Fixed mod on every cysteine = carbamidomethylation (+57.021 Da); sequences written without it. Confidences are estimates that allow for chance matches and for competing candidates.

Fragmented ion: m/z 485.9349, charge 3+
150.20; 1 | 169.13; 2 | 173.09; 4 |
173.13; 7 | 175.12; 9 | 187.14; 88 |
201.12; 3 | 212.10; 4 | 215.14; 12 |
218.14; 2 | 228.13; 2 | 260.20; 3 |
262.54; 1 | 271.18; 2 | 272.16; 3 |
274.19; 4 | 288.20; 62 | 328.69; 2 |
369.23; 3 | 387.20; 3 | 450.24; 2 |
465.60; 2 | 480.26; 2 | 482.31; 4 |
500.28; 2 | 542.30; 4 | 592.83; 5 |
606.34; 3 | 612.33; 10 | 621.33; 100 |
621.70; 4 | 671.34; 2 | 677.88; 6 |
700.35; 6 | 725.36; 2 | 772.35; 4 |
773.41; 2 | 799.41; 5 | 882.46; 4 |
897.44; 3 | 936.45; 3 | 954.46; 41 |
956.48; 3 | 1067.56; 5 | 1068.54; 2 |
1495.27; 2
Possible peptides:
1) TLGTAINERPDLR: 0.99
Chemical formula: C61H106N20O21 | Share of listed intensity explained: 72%
Peak identities: 621.33 y11^2 | 187.14 a2 | 288.20 y2 | 215.14 b2 | 612.33 y11-18^2 | 175.12 y1 | 677.88 y12^2 | 592.83 y10^2 | 542.30 y9^2 | 173.09 internal TA | 882.46 y7-17 | 272.16 b3 | 450.24 y7^2 | 480.26 prec-17^3 | 271.18 y2-17 | 500.28 y4 | 228.13 internal IN | 328.69 y5^2

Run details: Organism of origin: Cricetulus griseus. Sample details: strain: CHO-K1 (monoclonal antibody producing); material: cells; medium: SFM-II; treatment: 37 °C (no shift). The digesting enzyme was trypsin. Note that the data were acquired on Orbitrap Eclipse with HCD fragmentation.